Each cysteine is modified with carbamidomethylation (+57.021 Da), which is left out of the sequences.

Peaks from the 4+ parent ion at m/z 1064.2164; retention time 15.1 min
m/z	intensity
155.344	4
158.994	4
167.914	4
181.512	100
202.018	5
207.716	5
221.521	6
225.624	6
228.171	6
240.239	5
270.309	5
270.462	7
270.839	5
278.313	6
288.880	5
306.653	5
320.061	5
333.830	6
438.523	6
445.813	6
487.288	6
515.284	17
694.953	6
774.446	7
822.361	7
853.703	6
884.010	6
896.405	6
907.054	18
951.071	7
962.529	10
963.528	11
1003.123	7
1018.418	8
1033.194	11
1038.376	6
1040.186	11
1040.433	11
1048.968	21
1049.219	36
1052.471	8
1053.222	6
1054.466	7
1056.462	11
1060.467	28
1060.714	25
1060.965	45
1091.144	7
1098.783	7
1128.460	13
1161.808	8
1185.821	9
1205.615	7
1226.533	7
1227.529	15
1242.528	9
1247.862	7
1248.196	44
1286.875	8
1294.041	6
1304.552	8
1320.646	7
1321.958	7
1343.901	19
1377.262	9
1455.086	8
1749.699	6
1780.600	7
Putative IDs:
  KVTADPM(ox)DEDMPSPPARHEPMDHDMSDNESTASTVAVAR (0.30)
  KVTADPMDEDM(ox)PSPPARHEPMDHDMSDNESTASTVAVAR (0.25)
  something else (0.45)
Same sequence; the site is what is uncertain.
Precursor neutral mass: 4252.836 Da
Fragment assignments (top candidate):
774.446: y8
962.529: y10
1205.615: y12
1320.646: y13
228.171: b2
515.284: b5
1060.965: b19²⁺
1054.466: b10-CH4SO
1052.471: b19-NH3²⁺
487.288: a5
963.528: y10 iso1

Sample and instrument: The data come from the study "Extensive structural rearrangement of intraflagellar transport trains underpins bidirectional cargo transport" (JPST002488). Sample source (organism): Chlamydomonas reinhardtii. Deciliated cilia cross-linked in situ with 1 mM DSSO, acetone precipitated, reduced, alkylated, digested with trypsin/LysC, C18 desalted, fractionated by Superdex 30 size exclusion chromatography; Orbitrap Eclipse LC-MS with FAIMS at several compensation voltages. Proteins were cut into peptides with trypsin. For these measurements the instrument was Orbitrap Eclipse.